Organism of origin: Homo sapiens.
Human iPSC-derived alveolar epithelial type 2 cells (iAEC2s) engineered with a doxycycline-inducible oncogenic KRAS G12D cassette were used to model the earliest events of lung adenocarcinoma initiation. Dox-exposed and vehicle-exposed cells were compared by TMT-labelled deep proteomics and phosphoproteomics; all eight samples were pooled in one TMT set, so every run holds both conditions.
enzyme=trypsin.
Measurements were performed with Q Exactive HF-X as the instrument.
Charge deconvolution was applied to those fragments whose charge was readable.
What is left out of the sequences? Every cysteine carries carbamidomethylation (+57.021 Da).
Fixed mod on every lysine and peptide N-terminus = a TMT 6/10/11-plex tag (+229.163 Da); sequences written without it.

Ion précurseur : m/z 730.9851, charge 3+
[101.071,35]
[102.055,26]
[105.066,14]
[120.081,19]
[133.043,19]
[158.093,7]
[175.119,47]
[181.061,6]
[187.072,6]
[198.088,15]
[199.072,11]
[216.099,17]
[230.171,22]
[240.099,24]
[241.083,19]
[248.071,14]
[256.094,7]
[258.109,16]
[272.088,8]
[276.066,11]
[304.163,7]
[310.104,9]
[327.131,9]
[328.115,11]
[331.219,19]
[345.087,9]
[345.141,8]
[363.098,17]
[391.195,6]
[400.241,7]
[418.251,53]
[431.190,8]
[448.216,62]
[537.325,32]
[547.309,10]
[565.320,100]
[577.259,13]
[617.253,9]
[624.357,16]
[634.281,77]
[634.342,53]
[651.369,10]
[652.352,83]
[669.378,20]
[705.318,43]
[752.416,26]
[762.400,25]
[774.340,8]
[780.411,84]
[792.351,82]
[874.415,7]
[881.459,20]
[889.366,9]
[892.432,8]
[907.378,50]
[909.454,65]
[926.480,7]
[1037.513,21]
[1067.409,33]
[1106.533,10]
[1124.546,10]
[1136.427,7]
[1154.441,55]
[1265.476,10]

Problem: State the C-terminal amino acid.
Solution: Arginine, written R.

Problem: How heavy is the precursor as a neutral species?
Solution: Subtract 1.00728 from the m/z and multiply the result by 3: 2189.933 Da.

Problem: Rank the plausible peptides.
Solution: TSFSQEQSCDSAGEGSER
Assignment confidence: 99%

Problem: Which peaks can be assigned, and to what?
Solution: 175.119 = y1, 304.163 = y2, 391.195 = y3, 448.216 = y4, 577.259 = y5, 634.281 = y6, 705.318 = y7, 792.351 = y8, 907.378 = y9, 1067.409 = y10, 1154.441 = y11, 331.219 = b1, 418.251 = b2, 565.320 = b3, 652.352 = b4, 780.411 = b5, 909.454 = b6, 1037.513 = b7, 1124.546 = b8, 158.093 = y1-NH3, 431.190 = y4-NH3, 216.099 = y4-NH3^2, 617.253 = y6-NH3, 774.340 = y8-H2O, 889.366 = y9-H2O, 1136.427 = y11-H2O, 1265.476 = y12-NH3, 400.241 = b2-H2O, 547.309 = b3-H2O, 634.342 = b4-H2O, 762.400 = b5-H2O, 892.432 = b6-NH3, 1106.533 = b8-H2O, 537.325 = a3, 624.357 = a4, 752.416 = a5, 881.459 = a6, 187.072 = internal-GE, 240.099 = internal-QE-H2O, 248.071 = internal-SC, 258.109 = internal-QE, 276.066 = internal-CD, 327.131 = internal-SQE-H2O, 345.087 = internal-SCD-H2O, 345.141 = internal-SQE, 363.098 = internal-SCD, 101.071 = imm Q, 102.055 = imm E, 120.081 = imm F, 133.043 = imm C(cam), 230.171 = cleaved tag

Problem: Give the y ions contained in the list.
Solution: y1, y2, y3, y4, y5, y6, y7, y8, y9, y10 and y11.

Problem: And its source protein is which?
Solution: Rho GTPase-activating protein 12 (ARHGAP12, Q8IWW6), residues 191 to 208.

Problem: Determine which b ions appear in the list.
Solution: b1, b2, b3, b4, b5, b6, b7 and b8.

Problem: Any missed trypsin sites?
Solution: It has none.